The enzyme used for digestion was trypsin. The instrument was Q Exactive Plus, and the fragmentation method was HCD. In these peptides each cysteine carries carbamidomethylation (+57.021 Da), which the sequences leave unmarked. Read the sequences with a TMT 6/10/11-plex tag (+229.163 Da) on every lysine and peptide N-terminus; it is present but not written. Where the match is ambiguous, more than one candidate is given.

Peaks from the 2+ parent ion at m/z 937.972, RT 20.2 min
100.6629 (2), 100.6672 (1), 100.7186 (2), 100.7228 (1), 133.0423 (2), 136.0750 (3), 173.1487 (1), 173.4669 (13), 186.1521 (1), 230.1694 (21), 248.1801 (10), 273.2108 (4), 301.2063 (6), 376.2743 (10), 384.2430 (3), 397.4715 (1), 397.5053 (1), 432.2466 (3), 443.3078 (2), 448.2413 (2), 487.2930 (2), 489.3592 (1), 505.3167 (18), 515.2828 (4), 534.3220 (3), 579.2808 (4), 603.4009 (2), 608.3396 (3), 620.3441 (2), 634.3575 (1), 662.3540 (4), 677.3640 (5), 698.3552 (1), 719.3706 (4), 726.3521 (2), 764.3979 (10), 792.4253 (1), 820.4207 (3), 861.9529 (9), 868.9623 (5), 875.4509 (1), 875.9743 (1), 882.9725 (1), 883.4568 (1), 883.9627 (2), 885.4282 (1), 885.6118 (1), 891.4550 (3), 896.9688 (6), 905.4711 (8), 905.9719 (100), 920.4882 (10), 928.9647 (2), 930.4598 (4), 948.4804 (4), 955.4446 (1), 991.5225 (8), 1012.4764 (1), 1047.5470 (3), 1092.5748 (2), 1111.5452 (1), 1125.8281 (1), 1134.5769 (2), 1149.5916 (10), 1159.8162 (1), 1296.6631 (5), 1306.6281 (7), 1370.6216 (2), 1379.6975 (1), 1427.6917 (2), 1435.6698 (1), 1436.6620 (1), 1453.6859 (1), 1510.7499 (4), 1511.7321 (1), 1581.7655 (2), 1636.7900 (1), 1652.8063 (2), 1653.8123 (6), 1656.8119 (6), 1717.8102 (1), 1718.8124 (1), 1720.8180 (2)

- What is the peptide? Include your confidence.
  AM[+15.9949]MFGTAGVSGDEK (fairly high); else AMM[+15.9949]FGTAGVSGDEK (very low)

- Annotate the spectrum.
  376.2743 -> y1 | 505.3167 -> y2 | 620.3441 -> y3 | 677.3640 -> y4 | 764.3979 -> y5 | 920.4882 -> y7 | 991.5225 -> y8 | 1092.5748 -> y9 | 1149.5916 -> y10 | 1296.6631 -> y11 | 1427.6917 -> y12 | 301.2063 -> b1 | 448.2413 -> b2 | 579.2808 -> b3 | 726.3521 -> b4 | 1012.4764 -> b8 | 1111.5452 -> b9 | 1370.6216 -> b12 | 384.2430 -> b2-64 | 515.2828 -> b3-64 | 662.3540 -> b4-64 | 719.3706 -> b5-64 | 820.4207 -> b6-64 | 891.4550 -> b7-64 | 948.4804 -> b8-64 | 1047.5470 -> b9-64 | 1134.5769 -> b10-64 | 1306.6281 -> b12-64 | 1435.6698 -> b13-64 | 273.2108 -> a1 | 698.3552 -> a4 | 905.9719 -> prec-64^2 | 928.9647 -> prec-18^2 | 230.1694 -> tag ion | 1436.6620 -> b13-64 13C

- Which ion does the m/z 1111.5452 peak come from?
  That peak, m/z 1111.5452, is b9: the first 9 residues (AMMFGTAGV), charge 1+.

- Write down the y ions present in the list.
  y1, y2, y3, y4, y5, y7, y8, y9, y10, y11 and y12.

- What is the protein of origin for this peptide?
  Aminopeptidase (CTHT_0067310, G0SGR7, Chaetomium thermophilum), residues 675 to 688.

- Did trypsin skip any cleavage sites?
  No site was missed.